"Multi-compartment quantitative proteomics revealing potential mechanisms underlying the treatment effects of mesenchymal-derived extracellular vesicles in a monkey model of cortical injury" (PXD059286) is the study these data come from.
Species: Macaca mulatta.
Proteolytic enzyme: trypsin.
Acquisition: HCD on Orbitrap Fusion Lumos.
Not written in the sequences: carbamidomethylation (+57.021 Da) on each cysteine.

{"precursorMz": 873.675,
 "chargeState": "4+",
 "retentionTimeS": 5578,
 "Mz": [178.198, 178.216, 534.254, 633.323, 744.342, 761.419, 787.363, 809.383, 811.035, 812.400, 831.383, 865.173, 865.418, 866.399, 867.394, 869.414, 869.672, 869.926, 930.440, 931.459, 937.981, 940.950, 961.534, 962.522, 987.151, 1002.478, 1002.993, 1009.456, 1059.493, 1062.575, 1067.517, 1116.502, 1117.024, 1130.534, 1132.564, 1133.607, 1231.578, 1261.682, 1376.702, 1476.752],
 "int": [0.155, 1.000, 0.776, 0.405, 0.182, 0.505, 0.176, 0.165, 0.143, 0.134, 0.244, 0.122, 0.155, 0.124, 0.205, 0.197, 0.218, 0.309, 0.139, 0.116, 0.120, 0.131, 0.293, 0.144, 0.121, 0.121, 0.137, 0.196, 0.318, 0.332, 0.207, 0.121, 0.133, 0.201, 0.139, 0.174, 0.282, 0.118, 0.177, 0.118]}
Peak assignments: 534.254 -> y4, 633.323 -> y5 +V, 761.419 -> y6 +K, 961.534 -> y8 +TV, 1062.575 -> y9 +T, 1133.607 -> y10 +A, 1261.682 -> y11 +Q, 1376.702 -> y12 +D, 937.981 -> y16++, 1002.478 -> y17++ +E, 831.383 -> b6, 930.440 -> b7 +V, 1059.493 -> b8 +E, 1130.534 -> b9 +A, 1231.578 -> b10 +T, 809.383 -> b13++ +KEE, 744.342 -> b18+++, 869.414 -> precursor-NH3++++, 869.672 -> precursor-NH3++++ iso1, 869.926 -> precursor-NH3++++ iso2
Interpretation: WERPFDVEATKEEDFHVDQATTVKVPMMR (confidence 99%)
Modified residues: none
Chemical formula: C154H235N41O48S2
Intensity explained: 58%
Backbone bonds with an ion: 15 of 28
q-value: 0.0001
Order taken from the database: W1-D6, K11-E12, D14-V17, T22-V23, P26-R29